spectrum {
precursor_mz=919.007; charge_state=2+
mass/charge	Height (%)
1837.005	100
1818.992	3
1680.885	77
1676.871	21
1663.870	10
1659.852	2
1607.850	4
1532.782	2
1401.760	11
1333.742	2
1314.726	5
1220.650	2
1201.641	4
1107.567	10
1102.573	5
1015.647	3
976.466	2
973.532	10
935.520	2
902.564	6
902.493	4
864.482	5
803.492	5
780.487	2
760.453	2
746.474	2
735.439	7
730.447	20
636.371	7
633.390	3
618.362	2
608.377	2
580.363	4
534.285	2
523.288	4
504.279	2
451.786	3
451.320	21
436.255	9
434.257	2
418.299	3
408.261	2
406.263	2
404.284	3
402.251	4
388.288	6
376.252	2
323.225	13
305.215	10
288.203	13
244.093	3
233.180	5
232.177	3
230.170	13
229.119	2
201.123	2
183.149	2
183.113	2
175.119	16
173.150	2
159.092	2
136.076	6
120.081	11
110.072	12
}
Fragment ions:
175.119  y1 +R
288.203  y2 +L
504.279  y4 +SE
730.447  y6 +LI
902.493  y8 +GD
973.532  y9 +A
1102.573  y10 +E
1201.641  y11 +V
1314.726  y12 +L
1401.760  y13 +S
436.255  b1 +(+304.21)-M
523.288  b2 +S
636.371  b3 +L
735.439  b4 +V
864.482  b5 +E
935.520  b6 +A
1107.567  b8 +GD
1220.650  b9 +L
1333.742  b10 +I
618.362  b3-18
408.261  a1
608.377  a3
1837.005  prec
244.093  int(AGD)
305.215  tag ion
Candidate: (+304.21)-MSLVEAGDLISELR
Certainty: 0.99
Modified residues: a TMTpro tag on the N-terminus
Monoisotopic mass: 1835.9987 Da
Share of listed intensity explained: 48%
Protein match: nitric-oxide synthase (NADPH) (LOC103054466, A0A9F2WKI6)
Species: Python bivittatus
Stretches of unproven order: G7-D8, S11-E12

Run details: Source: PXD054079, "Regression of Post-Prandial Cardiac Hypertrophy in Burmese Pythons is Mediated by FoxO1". Organism of origin: Python bivittatus. Recorded for this sample: material: heart ventricle tissue; mixed: pooled feeding timepoints (TMT multiplex). The digesting enzyme was trypsin. Instrument used: Q Exactive HF-X. These are deconvoluted peaks, so an ion of higher charge, the precursor included, can appear at its 1+ m/z.